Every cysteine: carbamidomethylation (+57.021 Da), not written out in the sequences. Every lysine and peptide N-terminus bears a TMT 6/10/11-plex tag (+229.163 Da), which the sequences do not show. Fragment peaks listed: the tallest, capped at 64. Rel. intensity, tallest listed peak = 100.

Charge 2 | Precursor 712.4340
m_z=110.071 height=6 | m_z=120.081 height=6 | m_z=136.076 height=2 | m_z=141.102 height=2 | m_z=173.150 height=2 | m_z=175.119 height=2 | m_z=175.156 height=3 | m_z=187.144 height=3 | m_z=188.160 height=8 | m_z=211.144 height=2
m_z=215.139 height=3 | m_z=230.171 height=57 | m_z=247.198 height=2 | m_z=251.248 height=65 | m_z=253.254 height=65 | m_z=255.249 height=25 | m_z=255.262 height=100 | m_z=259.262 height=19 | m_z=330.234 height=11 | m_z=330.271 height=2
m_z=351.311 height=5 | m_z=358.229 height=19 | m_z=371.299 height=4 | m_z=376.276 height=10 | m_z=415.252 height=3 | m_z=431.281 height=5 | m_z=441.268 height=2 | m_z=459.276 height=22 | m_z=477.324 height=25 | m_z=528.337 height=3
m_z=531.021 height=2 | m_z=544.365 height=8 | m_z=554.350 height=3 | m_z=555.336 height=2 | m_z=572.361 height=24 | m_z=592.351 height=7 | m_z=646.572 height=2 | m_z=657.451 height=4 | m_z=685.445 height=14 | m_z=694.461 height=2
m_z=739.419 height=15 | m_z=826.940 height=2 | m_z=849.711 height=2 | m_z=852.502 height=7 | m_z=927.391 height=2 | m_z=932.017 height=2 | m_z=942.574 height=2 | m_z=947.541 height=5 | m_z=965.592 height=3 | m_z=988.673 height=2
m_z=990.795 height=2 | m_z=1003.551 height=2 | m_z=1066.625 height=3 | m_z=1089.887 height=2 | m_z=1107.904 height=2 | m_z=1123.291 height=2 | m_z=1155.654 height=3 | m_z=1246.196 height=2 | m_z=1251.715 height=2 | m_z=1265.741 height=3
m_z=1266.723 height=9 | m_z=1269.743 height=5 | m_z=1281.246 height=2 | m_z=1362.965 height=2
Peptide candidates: {"QTLIFDTK": "99%"}
Error: +3.3 ppm
Intensity explained: 40%
Backbone bonds with an ion: 7 of 7
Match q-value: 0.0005
From protein: Putative C1q domain containing protein MgC1q9 (MgC1q9, F0V446)
Position in protein: 58-65
Precursor neutral mass: 1422.853 Da
Residues whose order the peaks leave open: none
Matched peaks: immonium F = 120.08, cleaved tag = 230.17, a(1) = 330.23, b(1) = 358.23, y(1) = 376.28, a(2) = 431.28, b(2)-H2O = 441.27, b(2) = 459.28, y(2) = 477.32, a(3) = 544.37, b(3)-H2O = 554.35, b(3)-NH3 = 555.34, b(3) = 572.36, y(3) = 592.35, a(4) = 657.45, b(4) = 685.45, y(4) = 739.42, y(5) = 852.50, b(6) = 947.54, y(6) = 965.59, y(7) = 1066.63

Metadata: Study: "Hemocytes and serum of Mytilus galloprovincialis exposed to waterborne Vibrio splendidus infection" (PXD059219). The sample under study is from Mytilus galloprovincialis. Mediterranean mussels were challenged with waterborne Vibrio splendidus for 24 hours and hemolymph proteomes were compared with unchallenged controls. Hemocytes and serum were analysed separately, each as a TMT 10-plex of 5 control and 5 infected pools, fractionated into 8 high-pH fractions. Sample details: run type: fraction series; material: hemocytes; tmt mix: 5 control and 5 Vibrio splendidus infected pools; fraction: high pH fraction 6. Digestion of the proteins employed trypsin. Spectra from LTQ Orbitrap Elite.